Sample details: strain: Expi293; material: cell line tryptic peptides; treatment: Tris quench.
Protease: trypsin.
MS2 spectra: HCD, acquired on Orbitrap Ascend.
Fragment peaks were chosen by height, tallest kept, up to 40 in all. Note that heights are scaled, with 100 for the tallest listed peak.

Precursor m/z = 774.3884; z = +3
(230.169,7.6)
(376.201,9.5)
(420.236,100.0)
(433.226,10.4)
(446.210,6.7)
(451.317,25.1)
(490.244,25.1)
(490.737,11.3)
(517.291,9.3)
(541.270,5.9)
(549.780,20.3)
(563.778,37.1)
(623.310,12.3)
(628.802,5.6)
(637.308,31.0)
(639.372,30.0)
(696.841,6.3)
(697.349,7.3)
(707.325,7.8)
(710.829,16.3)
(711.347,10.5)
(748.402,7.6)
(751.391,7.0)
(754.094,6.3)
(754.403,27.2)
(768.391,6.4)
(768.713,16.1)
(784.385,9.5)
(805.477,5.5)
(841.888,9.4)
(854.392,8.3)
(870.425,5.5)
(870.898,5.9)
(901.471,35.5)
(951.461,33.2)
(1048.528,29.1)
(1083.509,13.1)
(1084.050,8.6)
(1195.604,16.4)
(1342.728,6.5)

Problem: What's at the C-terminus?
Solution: K (lysine).

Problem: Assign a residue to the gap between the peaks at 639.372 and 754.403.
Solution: The gap amounts to 115.031; the matching residue is aspartate (D) at residue mass 115.027.

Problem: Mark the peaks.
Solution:
376.201,b4^2
420.236,b1
433.226,b5^2
446.210,int PPHN
451.317,y1
490.244,b6^2
517.291,b2
563.778,b7^2
628.802,b8-NH3^2
637.308,b8^2
639.372,y3
751.391,b4
754.403,y4
768.391,parent-H2O^3
768.713,parent-NH3^3
784.385,b10^2
841.888,b11^2
854.392,y11^2
870.425,b12^2
901.471,y5
951.461,y13^2
1048.528,y6
1195.604,y7

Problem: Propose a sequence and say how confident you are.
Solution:
1) [TMTpro]-DPPHNNFFFFDGMK[TMTpro] (99%)

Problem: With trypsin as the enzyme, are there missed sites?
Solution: The peptide contains none.

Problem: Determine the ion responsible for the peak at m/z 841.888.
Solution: The ion b11^2 accounts for m/z 841.888: the first 11 residues (DPPHNNFFFFD), charge 2+.

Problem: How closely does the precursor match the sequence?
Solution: We calculate m/z 774.3938, so the error is -7.0 ppm.

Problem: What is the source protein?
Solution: SUMO-activating enzyme subunit 1 (SAE1, Q9UBE0, Homo sapiens), residues 322 to 335 (shared; other genes: 1).